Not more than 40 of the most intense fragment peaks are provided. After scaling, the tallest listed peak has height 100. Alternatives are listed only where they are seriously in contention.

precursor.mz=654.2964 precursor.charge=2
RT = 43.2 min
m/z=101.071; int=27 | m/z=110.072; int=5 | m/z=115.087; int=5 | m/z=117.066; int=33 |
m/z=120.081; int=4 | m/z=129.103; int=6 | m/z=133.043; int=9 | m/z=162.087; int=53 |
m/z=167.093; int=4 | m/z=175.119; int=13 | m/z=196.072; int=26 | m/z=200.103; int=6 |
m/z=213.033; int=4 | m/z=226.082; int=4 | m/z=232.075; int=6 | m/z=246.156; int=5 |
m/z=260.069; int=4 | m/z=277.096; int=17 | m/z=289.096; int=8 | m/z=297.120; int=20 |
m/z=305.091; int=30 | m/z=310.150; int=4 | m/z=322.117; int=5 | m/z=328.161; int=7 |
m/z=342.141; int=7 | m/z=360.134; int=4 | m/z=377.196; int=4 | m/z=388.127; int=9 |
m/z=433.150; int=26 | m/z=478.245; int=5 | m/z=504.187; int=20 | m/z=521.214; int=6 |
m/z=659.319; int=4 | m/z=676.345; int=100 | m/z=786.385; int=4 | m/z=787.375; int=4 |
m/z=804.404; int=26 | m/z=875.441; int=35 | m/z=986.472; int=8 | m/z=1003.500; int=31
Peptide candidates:
  (+57.02)-SC(+57.02)QAQPTTMAR	0.90
Monoisotopic mass: 1306.5758 Da
Precursor error: +1.9 ppm
Matched intensity: 71%
Protein: Kappa-casein (CSN3, P02668)
Precursor neutral mass: 1306.578 Da
Peaks accounted for: 101.071 (Imm-Q), 117.066 (a1), 133.043 (Imm-C(cam)), 175.119 (y1), 200.103 (QA internal), 246.156 (y2), 277.096 (a2), 289.096 (C(+57.02)Q internal), 305.091 (b2), 328.161 (QAQ internal), 360.134 (C(+57.02)QA internal), 377.196 (y3), 433.150 (b3), 478.245 (y4), 504.187 (b4), 659.319 (y6-NH3), 676.345 (y6), 787.375 (y7-NH3), 804.404 (y7), 875.441 (y8), 986.472 (y9-NH3), 1003.500 (y9)

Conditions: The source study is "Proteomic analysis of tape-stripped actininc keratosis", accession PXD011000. The sample under study is from Homo sapiens. The sample: material: skin stratum corneum (tape strip); clinical group: actinic keratosis lesion. The sample was digested using trypsin. The measurements used Q Exactive as the mass spectrometer and HCD for fragmentation.